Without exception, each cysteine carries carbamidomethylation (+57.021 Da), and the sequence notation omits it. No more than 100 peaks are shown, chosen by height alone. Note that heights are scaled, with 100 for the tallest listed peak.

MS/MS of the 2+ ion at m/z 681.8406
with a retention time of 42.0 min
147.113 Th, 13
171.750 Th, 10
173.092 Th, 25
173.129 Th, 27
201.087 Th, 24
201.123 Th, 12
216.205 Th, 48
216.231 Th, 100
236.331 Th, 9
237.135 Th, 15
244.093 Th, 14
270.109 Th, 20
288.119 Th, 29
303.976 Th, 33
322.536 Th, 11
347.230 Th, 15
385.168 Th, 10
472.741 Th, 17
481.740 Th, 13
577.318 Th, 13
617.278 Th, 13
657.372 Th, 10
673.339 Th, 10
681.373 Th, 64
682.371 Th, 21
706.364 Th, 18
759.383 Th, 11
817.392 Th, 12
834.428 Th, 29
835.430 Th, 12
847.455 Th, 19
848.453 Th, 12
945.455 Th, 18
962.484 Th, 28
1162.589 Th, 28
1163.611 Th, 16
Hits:
* AESLQQETESLK, probability 0.99
Formula: C56H95N15O24
Theoretical neutral mass: 1361.6674 Da
Precursor error: -0.6 ppm
Explained intensity: 47%
Protein: Dynactin subunit 1a isoform X1 (dctn1a, A0AC58FY45)
Organism: Danio rerio
Observed mass: 1361.667 Da
Residues the ladder does not order: A1-E2, T8-E9, S10-L11
Peak assignments:
288.119,b3
834.428,y7
962.484,y8
1162.589,y10
173.129,SL-CO internal
173.092,a2
201.087,b2
270.109,b3-H2O
706.364,y6
945.455,y8-NH3
472.741,y8-H2O++
347.230,y3
147.113,y1
481.740,y8++
577.318,y5
817.392,y7-NH3
835.430,y7 isotope
201.123,SL internal
673.339,precursor-NH3++

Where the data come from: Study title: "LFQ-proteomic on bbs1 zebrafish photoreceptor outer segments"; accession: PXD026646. Source organism: Danio rerio. Sample details: material: photoreceptor outer segments (retina); genotype: bbs1 knockout; time: adult, 5 months; extract: sucrose gradient enriched outer segments. The digestion used trypsin. Which instrument and fragmentation? Q Exactive HF and HCD.